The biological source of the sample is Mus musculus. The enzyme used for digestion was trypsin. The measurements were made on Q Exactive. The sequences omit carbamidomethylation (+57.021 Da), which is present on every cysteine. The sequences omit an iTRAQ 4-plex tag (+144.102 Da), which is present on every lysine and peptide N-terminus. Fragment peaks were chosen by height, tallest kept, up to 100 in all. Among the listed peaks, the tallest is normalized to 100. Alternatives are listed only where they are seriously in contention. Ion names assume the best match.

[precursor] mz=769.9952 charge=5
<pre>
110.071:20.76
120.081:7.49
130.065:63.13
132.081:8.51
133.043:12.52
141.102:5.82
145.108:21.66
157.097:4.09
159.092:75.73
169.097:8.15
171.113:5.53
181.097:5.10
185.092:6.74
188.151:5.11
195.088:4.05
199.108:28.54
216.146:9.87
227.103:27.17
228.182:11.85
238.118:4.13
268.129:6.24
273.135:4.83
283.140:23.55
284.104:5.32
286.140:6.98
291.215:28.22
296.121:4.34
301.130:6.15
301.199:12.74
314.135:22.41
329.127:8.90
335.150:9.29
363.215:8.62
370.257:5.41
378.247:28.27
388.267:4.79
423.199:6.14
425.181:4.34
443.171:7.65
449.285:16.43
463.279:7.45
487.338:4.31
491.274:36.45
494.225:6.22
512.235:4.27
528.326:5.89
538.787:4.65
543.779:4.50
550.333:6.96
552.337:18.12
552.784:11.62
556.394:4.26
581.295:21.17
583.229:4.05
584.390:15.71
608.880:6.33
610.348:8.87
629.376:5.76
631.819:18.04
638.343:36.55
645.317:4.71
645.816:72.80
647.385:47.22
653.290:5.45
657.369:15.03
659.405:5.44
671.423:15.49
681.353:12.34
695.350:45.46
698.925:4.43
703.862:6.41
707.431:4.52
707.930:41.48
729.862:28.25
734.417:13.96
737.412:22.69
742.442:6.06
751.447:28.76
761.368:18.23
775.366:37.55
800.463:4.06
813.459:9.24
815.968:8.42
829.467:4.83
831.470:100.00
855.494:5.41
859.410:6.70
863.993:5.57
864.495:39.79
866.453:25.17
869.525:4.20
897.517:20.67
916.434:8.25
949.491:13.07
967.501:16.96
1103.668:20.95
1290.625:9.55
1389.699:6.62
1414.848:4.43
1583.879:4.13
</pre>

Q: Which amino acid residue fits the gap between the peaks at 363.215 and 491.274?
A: gap=128.059; residue=glutamine (Q); residue mass=128.059

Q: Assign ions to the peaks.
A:
m/z 291.22: y1 +K
m/z 378.25: y2 +S
m/z 449.29: y3 +A
m/z 550.33: y4 +T
m/z 647.39: y5 +P
m/z 734.42: y6 +S
m/z 831.47: y7 +P
m/z 1103.67: y8 +K
m/z 552.34: y8^2
m/z 608.88: y9^2 +I
m/z 659.41: y10^2 +T
m/z 1414.85: y11 +P
m/z 707.93: y11^2
m/z 751.45: y12^2 +S
m/z 815.97: y13^2 +E
m/z 864.50: y14^2 +P
m/z 610.35: y15^3 +T
m/z 216.15: b1 +A
m/z 363.22: b2 +F
m/z 491.27: b3 +Q
m/z 638.34: b4 +F
m/z 737.41: b5 +V
m/z 866.45: b6 +E
m/z 967.50: b7 +T
m/z 552.78: b8^2 +H
m/z 581.30: b9^2 +G
m/z 1290.63: b10 +E
m/z 645.82: b10^2
m/z 1389.70: b11 +V
m/z 695.35: b11^2
m/z 775.37: b12^2 +C
m/z 859.41: b14^2 +PA
m/z 916.43: b15^2 +N
m/z 629.38: y5-H2O
m/z 813.46: y7-H2O
m/z 698.93: y11-H2O^2
m/z 742.44: y12-H2O^2
m/z 855.49: y14-H2O^2
m/z 949.49: b7-H2O
m/z 543.78: b8-H2O^2
m/z 188.15: a1
m/z 463.28: a3
m/z 141.10: internal PA-CO
m/z 157.10: internal SP-CO
m/z 169.10: internal PA
m/z 171.11: internal TP-CO
m/z 181.10: internal TP-H2O
m/z 185.09: internal SP
m/z 195.09: internal HG
m/z 199.11: internal TP
m/z 227.10: internal PE
m/z 268.13: internal GEV-H2O
m/z 273.14: internal NW-CO
m/z 283.14: internal PAN
m/z 286.14: internal GEV
m/z 301.13: internal NW
m/z 314.14: internal PES
m/z 329.13: internal CPA
m/z 370.26: internal KP
m/z 423.20: internal HGEV
m/z 425.18: internal ETHG
m/z 443.17: internal CPAN
m/z 487.34: internal TIK
m/z 512.24: internal PESPT
m/z 584.39: internal PTIK
m/z 110.07: Imm-H
m/z 120.08: Imm-F
m/z 133.04: Imm-C(cam)
m/z 159.09: Imm-W
m/z 145.11: intact tag

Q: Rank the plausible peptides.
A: {"AFQFVETHGEVCPANWTPESPTIKPSPTASK": "99%"}

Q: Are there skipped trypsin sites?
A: Missed sites: 0.